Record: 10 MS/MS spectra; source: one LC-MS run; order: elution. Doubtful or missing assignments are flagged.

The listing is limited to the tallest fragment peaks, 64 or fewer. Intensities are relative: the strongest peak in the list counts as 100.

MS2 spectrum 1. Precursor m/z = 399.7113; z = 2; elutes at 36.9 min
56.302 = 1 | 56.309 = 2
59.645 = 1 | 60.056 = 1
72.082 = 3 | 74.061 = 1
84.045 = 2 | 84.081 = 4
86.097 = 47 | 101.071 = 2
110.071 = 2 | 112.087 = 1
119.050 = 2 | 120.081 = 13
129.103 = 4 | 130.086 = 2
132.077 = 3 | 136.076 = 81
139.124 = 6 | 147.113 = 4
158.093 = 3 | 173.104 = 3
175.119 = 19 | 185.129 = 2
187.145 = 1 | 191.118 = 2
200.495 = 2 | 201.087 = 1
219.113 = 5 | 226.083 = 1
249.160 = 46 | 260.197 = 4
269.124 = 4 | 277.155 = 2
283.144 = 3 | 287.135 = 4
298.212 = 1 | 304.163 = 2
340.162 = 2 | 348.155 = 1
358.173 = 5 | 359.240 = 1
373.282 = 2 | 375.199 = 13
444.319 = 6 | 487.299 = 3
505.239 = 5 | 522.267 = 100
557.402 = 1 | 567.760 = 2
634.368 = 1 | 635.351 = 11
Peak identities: none made
Candidate: no peptide assigned

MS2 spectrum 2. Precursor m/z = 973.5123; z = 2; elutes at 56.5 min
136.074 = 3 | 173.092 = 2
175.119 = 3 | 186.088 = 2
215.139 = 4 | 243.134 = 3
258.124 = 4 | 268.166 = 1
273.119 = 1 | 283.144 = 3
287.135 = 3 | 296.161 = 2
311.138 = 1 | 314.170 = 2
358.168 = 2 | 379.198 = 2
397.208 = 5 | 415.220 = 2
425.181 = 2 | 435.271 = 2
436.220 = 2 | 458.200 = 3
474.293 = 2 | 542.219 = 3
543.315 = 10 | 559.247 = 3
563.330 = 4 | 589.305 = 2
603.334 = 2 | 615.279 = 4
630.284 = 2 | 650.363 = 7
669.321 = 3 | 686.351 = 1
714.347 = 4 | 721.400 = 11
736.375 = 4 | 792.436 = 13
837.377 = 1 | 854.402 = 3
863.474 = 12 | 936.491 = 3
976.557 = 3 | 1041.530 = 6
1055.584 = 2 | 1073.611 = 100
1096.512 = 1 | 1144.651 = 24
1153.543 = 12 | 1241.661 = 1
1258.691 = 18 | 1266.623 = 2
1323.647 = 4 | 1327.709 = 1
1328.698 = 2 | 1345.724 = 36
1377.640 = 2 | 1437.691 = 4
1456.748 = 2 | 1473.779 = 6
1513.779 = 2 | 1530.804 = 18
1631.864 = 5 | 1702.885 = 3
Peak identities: none made
Candidate: unidentified
Several fragments fit a peptide of similar m/z: EIATGQSNAPLAAASGAFIR/2 at m/z 973.01, with y1+ 175.119, b2+ 243.134, b3+ 314.170, b4+ 415.220, y3+ 435.271, y5+ 563.330, y6+ 650.363, y7+ 721.400, y8+ 792.436, y9+ 863.474, y10+ 976.557, y11+ 1073.611, y12+ 1144.651, y13+ 1258.691, y14+ 1345.724, y15+ 1473.779, y16+ 1530.804, y18+ 1702.885

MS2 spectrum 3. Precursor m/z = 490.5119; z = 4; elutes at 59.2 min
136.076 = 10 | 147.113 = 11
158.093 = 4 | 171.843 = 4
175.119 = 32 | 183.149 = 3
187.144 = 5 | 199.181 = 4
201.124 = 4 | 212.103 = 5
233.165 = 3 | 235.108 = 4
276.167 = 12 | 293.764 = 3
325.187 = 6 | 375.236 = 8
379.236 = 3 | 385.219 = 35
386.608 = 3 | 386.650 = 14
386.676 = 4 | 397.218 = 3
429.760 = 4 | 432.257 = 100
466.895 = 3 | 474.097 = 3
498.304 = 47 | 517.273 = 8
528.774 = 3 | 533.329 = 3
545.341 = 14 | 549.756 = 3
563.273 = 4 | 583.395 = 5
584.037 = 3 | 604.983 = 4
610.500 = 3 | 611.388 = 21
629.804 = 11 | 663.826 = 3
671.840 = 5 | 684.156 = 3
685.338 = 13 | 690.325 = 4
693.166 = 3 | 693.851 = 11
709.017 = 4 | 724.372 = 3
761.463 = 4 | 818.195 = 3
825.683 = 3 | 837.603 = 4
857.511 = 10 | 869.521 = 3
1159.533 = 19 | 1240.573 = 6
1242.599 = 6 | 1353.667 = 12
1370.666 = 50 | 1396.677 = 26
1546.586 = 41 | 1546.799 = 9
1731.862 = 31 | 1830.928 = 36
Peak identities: none made
Candidate: not identified
Several fragments fit a peptide of similar m/z: RLDLIPNLVSTVK/3 at m/z 489.97, with y1+ 147.113, b3+ 385.219, b4+ 498.304, y5+ 533.329, b5+ 611.388, y8+ 857.511

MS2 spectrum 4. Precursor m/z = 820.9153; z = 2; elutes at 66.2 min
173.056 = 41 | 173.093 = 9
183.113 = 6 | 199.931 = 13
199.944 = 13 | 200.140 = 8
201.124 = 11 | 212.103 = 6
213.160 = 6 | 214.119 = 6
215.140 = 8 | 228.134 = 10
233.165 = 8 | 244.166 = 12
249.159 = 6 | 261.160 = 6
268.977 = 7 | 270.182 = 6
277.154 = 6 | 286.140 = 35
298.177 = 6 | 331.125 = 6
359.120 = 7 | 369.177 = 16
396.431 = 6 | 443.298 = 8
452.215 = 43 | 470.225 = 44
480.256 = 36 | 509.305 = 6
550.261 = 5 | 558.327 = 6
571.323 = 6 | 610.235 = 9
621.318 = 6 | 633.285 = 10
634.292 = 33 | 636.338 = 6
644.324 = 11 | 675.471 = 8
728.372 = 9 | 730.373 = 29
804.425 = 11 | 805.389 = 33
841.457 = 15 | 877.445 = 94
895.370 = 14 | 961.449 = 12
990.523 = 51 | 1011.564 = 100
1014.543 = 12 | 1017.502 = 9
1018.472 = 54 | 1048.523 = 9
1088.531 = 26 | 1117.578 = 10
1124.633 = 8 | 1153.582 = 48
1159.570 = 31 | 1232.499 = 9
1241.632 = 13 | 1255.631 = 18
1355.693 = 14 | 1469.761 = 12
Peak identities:
| m/z | ion |
|---|---|
| 728.372 | y5+ |
| 841.457 | y6+ +I |
| 1011.564 | y8+ +GL |
| 1124.633 | y9+ +I |
Candidate: TDDANIGLINYYIR [45%] or other [55%]

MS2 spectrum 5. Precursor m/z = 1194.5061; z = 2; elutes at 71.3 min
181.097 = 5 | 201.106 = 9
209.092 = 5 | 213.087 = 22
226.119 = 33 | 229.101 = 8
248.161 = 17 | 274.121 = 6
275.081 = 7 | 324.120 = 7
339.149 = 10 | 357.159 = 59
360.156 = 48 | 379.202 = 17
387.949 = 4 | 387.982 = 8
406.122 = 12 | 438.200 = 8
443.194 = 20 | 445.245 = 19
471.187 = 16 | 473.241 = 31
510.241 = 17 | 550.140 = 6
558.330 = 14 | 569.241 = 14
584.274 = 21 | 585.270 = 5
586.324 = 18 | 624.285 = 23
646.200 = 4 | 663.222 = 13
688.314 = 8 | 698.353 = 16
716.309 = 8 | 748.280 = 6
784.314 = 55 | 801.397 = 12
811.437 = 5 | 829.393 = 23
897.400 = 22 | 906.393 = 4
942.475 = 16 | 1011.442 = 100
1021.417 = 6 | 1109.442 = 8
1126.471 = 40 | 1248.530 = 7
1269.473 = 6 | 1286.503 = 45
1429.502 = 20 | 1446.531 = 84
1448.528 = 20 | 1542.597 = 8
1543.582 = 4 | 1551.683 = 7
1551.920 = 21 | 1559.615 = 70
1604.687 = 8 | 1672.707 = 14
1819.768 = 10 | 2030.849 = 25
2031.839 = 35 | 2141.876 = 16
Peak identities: none made
Candidate: no confident match

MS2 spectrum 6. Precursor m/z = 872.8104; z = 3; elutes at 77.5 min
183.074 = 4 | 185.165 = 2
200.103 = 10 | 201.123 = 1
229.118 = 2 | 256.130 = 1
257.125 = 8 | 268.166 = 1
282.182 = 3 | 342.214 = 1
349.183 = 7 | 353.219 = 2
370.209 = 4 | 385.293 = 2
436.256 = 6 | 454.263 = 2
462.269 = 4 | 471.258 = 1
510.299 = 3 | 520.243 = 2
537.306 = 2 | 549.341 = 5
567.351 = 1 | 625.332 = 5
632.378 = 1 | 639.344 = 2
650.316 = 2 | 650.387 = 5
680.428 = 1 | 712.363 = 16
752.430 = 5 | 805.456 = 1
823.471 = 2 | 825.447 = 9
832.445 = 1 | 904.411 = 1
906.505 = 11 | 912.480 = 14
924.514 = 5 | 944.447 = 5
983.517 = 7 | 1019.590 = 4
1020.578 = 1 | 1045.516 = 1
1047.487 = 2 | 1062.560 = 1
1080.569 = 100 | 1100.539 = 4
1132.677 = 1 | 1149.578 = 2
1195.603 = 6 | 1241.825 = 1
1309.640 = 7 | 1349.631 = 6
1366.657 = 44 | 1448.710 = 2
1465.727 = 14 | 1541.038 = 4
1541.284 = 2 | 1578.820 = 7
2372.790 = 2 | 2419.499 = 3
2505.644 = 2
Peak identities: none made
Candidate: unknown
Several fragments fit a peptide of similar m/z: AQGITPALATILVGNDPASLSYISSR/3 at m/z 872.47, with b2+ 200.103, b3+ 257.125, y3+ 349.183, b4+ 370.209, y4+ 462.269, b5+ 471.258, y5+ 625.332, b7+ 639.344, y6+ 712.363, b8+ 752.430, b9+ 823.471, y7+ 825.447, y8+ 912.480, b10+ 924.514, y9+ 983.517, y10+ 1080.569, y11+ 1195.603, y12+ 1309.640, y13+ 1366.657, y14+ 1465.727, y15+ 1578.820

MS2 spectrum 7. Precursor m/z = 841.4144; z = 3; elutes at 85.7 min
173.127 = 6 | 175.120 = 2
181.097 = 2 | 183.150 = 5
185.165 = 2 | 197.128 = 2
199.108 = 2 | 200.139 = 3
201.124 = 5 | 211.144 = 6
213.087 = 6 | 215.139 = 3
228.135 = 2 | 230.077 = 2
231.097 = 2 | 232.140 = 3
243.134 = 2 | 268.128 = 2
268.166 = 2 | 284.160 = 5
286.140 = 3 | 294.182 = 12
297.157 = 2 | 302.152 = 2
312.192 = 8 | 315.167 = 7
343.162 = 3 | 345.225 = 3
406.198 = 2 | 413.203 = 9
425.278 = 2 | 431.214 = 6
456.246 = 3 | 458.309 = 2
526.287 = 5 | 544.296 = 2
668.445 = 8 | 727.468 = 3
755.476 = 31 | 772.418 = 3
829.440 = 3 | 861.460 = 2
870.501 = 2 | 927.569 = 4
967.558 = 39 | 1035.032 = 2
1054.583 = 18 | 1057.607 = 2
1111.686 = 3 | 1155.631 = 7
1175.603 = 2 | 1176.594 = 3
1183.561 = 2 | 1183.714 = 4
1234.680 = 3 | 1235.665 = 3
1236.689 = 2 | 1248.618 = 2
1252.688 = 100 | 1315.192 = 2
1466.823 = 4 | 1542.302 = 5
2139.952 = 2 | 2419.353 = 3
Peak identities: none made
Candidate: not identified
Several fragments fit a peptide of similar m/z: SLTEIVGFPITLPTSPDSPLIIGR/3 at m/z 841.81, with y1+ 175.120, b2+ 201.124, y2+ 232.140, y3+ 345.225, b4+ 431.214, y4+ 458.309, b5+ 544.296, y6+ 668.445, y7+ 755.476, y8+ 870.501, y9+ 967.558, y10+ 1054.583, y11+ 1155.631, y12+ 1252.688, y14+ 1466.823

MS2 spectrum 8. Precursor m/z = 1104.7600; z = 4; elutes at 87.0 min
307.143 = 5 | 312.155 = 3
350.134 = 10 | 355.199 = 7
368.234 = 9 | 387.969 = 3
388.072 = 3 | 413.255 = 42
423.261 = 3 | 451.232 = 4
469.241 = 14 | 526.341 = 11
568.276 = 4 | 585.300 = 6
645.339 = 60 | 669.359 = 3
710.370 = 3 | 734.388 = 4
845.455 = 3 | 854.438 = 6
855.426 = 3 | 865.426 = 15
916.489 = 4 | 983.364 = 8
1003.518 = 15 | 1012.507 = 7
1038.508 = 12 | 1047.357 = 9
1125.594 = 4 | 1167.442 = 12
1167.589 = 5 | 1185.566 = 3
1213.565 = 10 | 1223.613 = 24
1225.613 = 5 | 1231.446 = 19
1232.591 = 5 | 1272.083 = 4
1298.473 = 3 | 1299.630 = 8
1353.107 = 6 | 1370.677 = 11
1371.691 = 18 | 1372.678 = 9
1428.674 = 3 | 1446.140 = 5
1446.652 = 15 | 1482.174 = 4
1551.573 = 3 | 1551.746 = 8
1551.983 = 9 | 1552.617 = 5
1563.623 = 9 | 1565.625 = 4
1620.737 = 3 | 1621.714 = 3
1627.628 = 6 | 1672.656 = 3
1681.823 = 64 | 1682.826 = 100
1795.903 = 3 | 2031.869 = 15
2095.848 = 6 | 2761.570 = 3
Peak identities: none made
Candidate: no confident match
Several fragments fit a peptide of similar m/z: ILWLPDVFGYSASLPQIC[+57.0215]K/2 at m/z 1104.08, with y2+ 307.143, b3+ 413.255, b4+ 526.341, y5+ 645.339, y7+ 845.455, y8+ 916.489, y9+ 1003.518, y11+ 1223.613, y12+ 1370.677, y15+ 1681.823

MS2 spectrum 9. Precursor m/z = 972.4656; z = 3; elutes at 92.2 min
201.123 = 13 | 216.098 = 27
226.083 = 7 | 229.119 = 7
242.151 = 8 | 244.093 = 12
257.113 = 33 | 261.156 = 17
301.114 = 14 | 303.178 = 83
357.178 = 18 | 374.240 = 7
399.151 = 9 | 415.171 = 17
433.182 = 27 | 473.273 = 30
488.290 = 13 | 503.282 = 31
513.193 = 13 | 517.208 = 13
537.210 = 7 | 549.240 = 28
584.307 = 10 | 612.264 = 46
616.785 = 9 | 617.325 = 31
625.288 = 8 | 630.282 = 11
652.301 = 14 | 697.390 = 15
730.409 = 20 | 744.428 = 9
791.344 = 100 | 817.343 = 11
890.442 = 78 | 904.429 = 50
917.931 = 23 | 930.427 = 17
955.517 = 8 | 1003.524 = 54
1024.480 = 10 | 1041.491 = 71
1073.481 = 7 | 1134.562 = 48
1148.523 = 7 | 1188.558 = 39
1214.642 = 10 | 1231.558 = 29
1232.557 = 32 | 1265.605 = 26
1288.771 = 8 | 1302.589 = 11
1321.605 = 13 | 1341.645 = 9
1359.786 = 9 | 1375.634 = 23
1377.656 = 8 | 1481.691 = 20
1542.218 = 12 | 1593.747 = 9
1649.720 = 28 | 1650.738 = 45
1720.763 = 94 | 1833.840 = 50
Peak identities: none made
Candidate: unidentified

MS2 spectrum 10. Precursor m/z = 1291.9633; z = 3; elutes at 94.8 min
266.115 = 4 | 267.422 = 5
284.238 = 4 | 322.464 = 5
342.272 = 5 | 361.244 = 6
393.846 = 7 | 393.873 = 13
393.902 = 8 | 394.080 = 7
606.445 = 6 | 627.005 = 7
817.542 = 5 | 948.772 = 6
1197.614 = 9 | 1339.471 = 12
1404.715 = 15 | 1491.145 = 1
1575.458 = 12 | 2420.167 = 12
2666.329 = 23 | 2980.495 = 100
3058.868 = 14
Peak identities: none made
Candidate: unidentified

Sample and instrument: Conditions of this sample: organism: Treponema phagedenis; material: cell pellet. Cleaved with trypsin. Instrument of acquisition: Q Exactive.